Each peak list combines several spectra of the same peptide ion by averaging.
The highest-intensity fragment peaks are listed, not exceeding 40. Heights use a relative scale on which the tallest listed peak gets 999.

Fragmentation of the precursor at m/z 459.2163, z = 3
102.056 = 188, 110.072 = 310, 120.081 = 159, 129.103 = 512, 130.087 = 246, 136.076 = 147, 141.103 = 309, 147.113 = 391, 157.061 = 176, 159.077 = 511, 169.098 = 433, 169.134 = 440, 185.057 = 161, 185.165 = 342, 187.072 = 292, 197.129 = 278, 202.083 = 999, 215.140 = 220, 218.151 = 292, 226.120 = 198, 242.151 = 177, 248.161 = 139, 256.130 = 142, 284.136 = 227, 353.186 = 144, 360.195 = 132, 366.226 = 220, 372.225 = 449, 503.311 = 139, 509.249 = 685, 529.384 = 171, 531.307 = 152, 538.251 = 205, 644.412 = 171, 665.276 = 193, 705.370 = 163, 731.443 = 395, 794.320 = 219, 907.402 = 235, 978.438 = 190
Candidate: SNVPALEAC[+119.0041]PQK
Confidence: almost certain
Alternatives: nothing close
PTMs: cysteinylation on C9; Matched intensity: 36%; Backbone bonds with an ion: 8 of 11; Protein: Small ribosomal subunit protein uS12 (rpsL, P0A7S3); Protein positions: 19-30; Species: Escherichia coli
Identified fragments: b2 202.083, y1-H2O 129.103, y3 372.225, y1 147.113, y1-NH3 130.087, y7 907.402, y6 794.320, y9²⁺ 538.251, y5 665.276, y8 978.438, E immonium 102.056, b2-NH3 185.057

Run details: organism=Escherichia coli. Fragmentation = HCD.